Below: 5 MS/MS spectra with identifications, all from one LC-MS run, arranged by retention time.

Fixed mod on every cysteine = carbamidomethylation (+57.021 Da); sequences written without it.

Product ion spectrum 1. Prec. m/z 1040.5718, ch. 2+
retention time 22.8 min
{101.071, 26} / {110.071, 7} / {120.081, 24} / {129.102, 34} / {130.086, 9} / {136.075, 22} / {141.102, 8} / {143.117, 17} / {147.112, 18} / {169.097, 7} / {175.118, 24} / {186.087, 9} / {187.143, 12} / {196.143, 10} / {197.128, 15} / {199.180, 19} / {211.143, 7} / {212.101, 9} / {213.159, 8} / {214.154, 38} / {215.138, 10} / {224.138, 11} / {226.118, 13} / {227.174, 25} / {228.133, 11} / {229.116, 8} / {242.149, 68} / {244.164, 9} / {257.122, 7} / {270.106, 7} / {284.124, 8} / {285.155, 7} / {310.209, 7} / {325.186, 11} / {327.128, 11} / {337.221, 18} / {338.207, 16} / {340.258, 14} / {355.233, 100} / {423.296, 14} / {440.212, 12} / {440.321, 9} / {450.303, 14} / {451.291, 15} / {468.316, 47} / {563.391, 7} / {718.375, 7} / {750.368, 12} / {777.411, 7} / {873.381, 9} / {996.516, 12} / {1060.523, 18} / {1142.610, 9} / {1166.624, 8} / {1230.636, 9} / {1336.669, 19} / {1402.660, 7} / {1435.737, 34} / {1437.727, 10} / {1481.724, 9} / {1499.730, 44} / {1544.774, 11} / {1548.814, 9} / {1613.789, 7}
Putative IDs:
1. QILILPGDGIGPEIM(ox)AEAVK, probable
Elemental formula: C93H158N22O29S
Monoisotopic mass: 2079.1286 Da
Backbone bonds with an ion: 8 of 19
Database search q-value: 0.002
Measured neutral mass: 2079.129 Da
Peak assignments:
147.112	y1
777.411	y7
1060.523	y10
1230.636	y12
1499.730	y15
750.368	y15 2+
242.149	b2
355.233	b3
468.316	b4
129.102	y1-H2O
130.086	y1-NH3
1435.737	y15-CH4SO
1481.724	y15-H2O
718.375	y15-CH4SO 2+
1548.814	y16-CH4SO
224.138	b2-H2O
337.221	b3-H2O
338.207	b3-NH3
450.303	b4-H2O
451.291	b4-NH3
563.391	b5-H2O
101.071	a1
214.154	a2
440.321	a4
199.180	int IL-CO
211.143	int LP
227.174	int IL
228.133	int GIG
270.106	int PGD
284.124	int GPE
325.186	int GIGP
327.128	int PGDG
340.258	int ILI
440.212	int PGDGI

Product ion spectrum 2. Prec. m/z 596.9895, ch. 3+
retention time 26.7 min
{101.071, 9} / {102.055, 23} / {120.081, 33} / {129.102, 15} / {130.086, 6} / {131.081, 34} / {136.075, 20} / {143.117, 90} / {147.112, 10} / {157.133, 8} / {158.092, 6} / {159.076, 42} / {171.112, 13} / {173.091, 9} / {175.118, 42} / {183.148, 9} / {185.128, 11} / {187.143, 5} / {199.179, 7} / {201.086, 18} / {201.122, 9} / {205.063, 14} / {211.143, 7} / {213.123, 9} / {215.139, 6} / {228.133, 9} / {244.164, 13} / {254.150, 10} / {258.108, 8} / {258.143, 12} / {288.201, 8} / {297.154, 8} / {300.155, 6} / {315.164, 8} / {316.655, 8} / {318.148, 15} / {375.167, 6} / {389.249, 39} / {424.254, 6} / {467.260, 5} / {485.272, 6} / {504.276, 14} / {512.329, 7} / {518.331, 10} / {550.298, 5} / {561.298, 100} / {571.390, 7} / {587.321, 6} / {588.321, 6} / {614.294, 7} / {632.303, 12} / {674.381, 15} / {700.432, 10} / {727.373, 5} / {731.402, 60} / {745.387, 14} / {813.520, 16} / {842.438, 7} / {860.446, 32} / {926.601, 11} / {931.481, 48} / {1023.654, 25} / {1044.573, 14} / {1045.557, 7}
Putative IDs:
1. SAVGLGM(ox)LLAEGIGDTIR, secure
Elemental formula: C76H133N21O26S
Monoisotopic mass: 1787.9451 Da
Backbone bonds with an ion: 15 of 17
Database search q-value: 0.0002
Measured neutral mass: 1787.947 Da
Peak assignments:
175.118	y1
288.201	y2
389.249	y3
504.276	y4
561.298	y5
674.381	y6
731.402	y7
860.446	y8
931.481	y9
1044.573	y10
159.076	b2
258.143	b3
315.164	b4
485.272	b6
632.303	b7
745.387	b8
158.092	y1-NH3
842.438	y8-H2O
297.154	b4-H2O
467.260	b6-H2O
614.294	b7-H2O
727.373	b8-H2O
131.081	a2
143.117	int AV-CO
157.133	int LA-CO
171.112	int AV
173.091	int AE-CO
185.128	int LA
187.143	int TI-CO
201.086	int AE
205.063	int GM(ox)
215.139	int TI
228.133	int AVG
258.108	int AEG
300.155	int EGI
318.148	int LGM(ox)
375.167	int GLGM(ox)
102.055	E immonium

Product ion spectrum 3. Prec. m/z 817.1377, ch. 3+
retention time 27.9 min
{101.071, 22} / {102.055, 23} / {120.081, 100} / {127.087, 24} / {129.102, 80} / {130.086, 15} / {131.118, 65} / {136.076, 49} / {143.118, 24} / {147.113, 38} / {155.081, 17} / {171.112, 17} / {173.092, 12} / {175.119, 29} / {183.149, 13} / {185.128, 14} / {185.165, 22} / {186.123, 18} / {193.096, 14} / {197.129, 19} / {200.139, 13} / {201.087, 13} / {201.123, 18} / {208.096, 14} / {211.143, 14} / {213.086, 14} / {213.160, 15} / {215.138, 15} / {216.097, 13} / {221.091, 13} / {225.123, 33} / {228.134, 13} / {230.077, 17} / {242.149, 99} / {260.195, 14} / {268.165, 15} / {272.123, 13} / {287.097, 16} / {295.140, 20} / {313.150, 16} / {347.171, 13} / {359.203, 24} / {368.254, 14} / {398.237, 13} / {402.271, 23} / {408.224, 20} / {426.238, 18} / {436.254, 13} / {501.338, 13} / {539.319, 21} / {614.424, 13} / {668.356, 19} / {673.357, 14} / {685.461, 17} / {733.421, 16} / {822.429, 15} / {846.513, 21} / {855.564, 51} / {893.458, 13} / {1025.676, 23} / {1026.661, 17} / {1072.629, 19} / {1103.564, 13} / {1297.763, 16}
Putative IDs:
1. LQPGGTIIEATAGNTGLGLALVAALK, probable
Elemental formula: C109H189N29O34
Monoisotopic mass: 2448.3952 Da
Backbone bonds with an ion: 9 of 25
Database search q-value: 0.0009
Measured neutral mass: 2448.391 Da
Peak assignments:
147.113	y1
260.195	y2
402.271	y4
501.338	y5
614.424	y6
685.461	y7
855.564	y9
1025.676	y11
242.149	b2
129.102	y1-H2O
130.086	y1-NH3
225.123	b2-NH3
216.097	int GGT
228.134	int GLG
313.150	int PGGT
539.319	int PGGTII
101.071	Q immonium
102.055	E immonium

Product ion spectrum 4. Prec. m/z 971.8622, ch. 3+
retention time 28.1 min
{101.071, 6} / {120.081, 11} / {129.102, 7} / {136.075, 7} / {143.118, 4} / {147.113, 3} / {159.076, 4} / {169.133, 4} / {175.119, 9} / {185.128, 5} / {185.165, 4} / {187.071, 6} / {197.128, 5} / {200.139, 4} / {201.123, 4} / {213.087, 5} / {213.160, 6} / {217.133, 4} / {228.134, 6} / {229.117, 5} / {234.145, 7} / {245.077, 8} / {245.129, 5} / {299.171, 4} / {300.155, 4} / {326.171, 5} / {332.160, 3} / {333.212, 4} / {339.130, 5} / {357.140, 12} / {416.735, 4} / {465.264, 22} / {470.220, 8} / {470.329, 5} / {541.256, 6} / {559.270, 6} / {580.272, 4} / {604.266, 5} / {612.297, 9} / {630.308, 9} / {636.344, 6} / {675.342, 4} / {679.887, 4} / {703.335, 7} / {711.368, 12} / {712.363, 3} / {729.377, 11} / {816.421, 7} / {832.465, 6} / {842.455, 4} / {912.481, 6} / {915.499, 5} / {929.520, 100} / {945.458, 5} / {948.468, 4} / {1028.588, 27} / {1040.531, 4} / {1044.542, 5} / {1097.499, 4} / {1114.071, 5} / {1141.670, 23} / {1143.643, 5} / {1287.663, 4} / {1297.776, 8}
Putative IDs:
1. DASTIAAVIVEPFSGSAGVIVPPVGYLQR, probable
Elemental formula: C133H213N33O40
Monoisotopic mass: 2912.5648 Da
Backbone bonds with an ion: 11 of 28
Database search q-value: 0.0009
Measured neutral mass: 2912.565 Da
Peak assignments:
175.119	y1
636.344	y5
832.465	y7
416.735	y7 2+
929.520	y8
465.264	y8 2+
1028.588	y9
1141.670	y10
187.071	b2
559.270	b6
630.308	b7
729.377	b8
842.455	b9
912.481	y8-NH3
357.140	b4-H2O
470.220	b5-H2O
541.256	b6-H2O
612.297	b7-H2O
711.368	b8-H2O
159.076	a2
169.133	int VP-CO
185.128	int IA
185.165	int VI-CO
197.128	int VP
201.123	int VE-CO
213.160	int VI
217.133	int PF-CO
228.134	int AGV
229.117	int VE
245.129	int PF
326.171	int VEP
332.160	int PFS
101.071	Q immonium
120.081	F immonium
136.075	Y immonium

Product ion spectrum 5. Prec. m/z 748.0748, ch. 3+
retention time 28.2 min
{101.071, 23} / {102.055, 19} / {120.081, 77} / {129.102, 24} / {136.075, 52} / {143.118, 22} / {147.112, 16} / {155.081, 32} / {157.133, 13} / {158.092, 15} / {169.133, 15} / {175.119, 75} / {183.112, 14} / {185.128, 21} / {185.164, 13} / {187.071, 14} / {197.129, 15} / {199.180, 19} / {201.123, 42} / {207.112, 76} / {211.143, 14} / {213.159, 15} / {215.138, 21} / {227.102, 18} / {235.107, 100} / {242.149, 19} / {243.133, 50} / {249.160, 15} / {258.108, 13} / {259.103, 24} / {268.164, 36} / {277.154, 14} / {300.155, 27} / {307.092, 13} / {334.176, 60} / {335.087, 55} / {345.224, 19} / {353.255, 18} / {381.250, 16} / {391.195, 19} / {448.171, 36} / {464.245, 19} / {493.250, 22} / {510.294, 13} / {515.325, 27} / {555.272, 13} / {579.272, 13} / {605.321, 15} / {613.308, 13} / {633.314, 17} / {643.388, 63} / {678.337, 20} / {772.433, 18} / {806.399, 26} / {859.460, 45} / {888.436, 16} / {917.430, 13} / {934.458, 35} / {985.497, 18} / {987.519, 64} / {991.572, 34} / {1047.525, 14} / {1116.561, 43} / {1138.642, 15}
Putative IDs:
1. SFVIADIPGLIEGASEGAGLGIR, secure
Elemental formula: C100H164N26O32
Monoisotopic mass: 2241.2005 Da
Backbone bonds with an ion: 10 of 22
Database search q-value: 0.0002
Measured neutral mass: 2241.203 Da
Peak assignments:
175.119	y1
345.224	y3
515.325	y5
643.388	y7
772.433	y8
859.460	y9
987.519	y11
1116.561	y12
235.107	b2
334.176	b3
158.092	y1-NH3
207.112	a2
242.149	int AGL
258.108	int EGA
268.164	int IPG
300.155	int IAD
381.250	int IPGL
510.294	int PGLIE
102.055	E immonium
120.081	F immonium

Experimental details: Enzymatic digestion was performed using trypsin. Spectra were recorded on Q Exactive HF using HCD fragmentation.